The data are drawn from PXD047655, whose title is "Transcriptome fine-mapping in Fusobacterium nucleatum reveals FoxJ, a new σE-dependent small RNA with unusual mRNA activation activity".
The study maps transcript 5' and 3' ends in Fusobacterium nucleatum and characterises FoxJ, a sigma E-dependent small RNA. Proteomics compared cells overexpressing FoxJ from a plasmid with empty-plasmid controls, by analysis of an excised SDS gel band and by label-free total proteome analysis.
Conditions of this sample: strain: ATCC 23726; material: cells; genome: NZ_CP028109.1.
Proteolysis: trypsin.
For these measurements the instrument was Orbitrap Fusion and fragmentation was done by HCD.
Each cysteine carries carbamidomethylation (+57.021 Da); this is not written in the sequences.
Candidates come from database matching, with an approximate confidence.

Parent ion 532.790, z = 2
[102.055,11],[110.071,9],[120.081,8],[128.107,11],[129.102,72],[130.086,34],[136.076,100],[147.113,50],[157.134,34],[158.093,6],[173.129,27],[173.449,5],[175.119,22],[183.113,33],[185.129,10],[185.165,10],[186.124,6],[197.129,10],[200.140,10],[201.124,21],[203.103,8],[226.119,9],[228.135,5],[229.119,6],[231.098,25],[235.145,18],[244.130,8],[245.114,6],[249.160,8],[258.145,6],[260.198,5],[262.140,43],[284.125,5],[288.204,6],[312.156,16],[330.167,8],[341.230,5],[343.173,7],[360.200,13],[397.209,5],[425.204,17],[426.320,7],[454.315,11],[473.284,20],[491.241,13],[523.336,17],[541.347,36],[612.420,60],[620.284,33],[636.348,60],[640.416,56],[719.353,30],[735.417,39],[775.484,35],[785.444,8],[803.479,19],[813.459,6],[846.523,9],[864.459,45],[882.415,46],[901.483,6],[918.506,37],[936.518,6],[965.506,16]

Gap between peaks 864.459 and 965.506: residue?
The residue matching the gap of 101.047 is threonine (T), residue mass 101.048.

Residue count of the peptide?
The peptide has 9 residues.

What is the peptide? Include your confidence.
1. VTEVYINAR, 99%

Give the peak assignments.
102.055: immonium E; 136.076: immonium Y; 158.093: y1-NH3; 173.129: a2; 175.119: y1; 183.113: b2-H2O; 201.124: b2; 312.156: b3-H2O; 330.167: b3; 343.173: y3-NH3; 360.200: y3; 473.284: y4; 636.348: y5; 735.417: y6; 864.459: y7; 965.506: y8